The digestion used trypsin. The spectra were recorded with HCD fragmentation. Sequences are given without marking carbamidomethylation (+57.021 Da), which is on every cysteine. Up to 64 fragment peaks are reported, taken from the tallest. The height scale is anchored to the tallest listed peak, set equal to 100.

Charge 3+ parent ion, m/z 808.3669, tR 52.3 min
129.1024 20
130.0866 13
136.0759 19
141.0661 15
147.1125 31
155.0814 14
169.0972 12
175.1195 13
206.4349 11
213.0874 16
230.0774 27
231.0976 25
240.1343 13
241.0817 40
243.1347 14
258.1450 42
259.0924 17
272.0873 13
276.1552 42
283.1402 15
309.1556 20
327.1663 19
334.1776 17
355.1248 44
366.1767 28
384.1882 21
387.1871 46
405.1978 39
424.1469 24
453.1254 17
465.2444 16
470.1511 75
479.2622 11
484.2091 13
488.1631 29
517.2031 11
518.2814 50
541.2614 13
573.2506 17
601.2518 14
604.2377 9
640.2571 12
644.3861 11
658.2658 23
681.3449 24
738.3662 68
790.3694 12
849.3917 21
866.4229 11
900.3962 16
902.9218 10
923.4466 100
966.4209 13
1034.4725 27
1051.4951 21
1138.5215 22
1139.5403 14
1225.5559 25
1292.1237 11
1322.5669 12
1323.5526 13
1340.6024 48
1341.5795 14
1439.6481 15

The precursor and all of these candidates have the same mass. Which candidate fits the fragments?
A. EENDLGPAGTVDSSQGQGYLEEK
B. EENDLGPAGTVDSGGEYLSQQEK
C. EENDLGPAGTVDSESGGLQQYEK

Choose A, EENDLGPAGTVDSSQGQGYLEEK. A count of matched b and y ions gives 17 for A, 11 for B and 10 for C.

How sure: 0.99
Peaks accounted for: 129.1024 y1-H2O | 130.0866 y1-NH3 | 136.0759 imm(Y) | 147.1125 y1 | 155.0814 GP internal | 169.0972 PA internal | 230.0774 ND internal | 231.0976 a2 | 241.0817 b2-H2O | 243.1347 LE internal | 258.1450 y2-H2O | 259.0924 b2 | 276.1552 y2 | 283.1402 GPAG internal | 327.1663 PAGT internal | 334.1776 GYL internal | 355.1248 b3-H2O | 387.1871 y3-H2O | 405.1978 y3 | 470.1511 b4-H2O | 488.1631 b4 | 518.2814 y4 | 541.2614 PAGTVD internal | 573.2506 a5 | 601.2518 b5 | 640.2571 b6-H2O | 658.2658 b6 | 681.3449 y5 | 738.3662 y6 | 790.3694 y15-H2O 2+ | 849.3917 y7-NH3 | 866.4229 y7 | 902.9218 y18-H2O 2+ | 923.4466 y8 | 966.4209 b10-H2O | 1034.4725 y9-NH3 | 1051.4951 y9 | 1138.5215 y10 | 1225.5559 y11 | 1323.5526 y12-NH3 | 1340.6024 y12 | 1439.6481 y13